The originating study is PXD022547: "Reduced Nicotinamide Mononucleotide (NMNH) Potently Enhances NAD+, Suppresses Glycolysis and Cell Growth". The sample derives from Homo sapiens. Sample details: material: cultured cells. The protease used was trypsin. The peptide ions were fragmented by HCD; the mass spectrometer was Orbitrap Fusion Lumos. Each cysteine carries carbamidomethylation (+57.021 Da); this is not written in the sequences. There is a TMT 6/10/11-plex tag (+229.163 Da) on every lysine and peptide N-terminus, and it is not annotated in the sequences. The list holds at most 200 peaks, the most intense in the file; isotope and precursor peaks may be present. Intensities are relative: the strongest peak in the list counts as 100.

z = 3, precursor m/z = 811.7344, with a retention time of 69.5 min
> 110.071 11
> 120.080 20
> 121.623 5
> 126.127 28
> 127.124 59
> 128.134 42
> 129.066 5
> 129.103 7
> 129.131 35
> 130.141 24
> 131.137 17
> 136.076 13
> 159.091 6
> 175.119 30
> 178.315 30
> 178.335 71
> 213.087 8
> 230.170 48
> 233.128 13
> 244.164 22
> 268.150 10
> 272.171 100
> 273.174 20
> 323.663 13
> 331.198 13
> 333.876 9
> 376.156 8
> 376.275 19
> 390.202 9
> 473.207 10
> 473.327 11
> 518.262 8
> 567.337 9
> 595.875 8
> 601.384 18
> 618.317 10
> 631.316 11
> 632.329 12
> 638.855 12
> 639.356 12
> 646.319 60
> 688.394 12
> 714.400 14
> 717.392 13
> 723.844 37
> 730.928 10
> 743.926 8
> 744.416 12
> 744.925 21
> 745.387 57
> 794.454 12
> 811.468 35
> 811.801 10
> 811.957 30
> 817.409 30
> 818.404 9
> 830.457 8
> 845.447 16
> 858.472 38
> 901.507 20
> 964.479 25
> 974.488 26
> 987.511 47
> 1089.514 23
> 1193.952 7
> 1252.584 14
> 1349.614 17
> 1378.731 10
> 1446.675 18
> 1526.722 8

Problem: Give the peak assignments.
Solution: 646.319 [b3], 127.124 [reporter ion], 745.387 [b4], 230.170 [tag ion], 987.511 [b6], 128.134 [reporter ion], 858.472 [b5], 723.844 [y12 2+], 129.131 [reporter ion], 175.119 [y1], 126.127 [reporter ion], 974.488 [y8], 130.141 [reporter ion], 1089.514 [y9], 120.080 [imm. F], 1446.675 [y12], 1349.614 [y11], 131.137 [reporter ion], 845.447 [y7], 714.400 [y6], 1252.584 [y10], 717.392 [a4], 136.076 [imm. Y], 110.071 [imm. H], 473.207 [int PPYD], 618.317 [a3], 567.337 [y5], 390.202 [b1], 518.262 [b2]

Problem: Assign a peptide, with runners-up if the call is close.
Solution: CQQVLEPPYDEMFAAHLR [almost certain]

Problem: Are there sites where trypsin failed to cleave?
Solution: None present.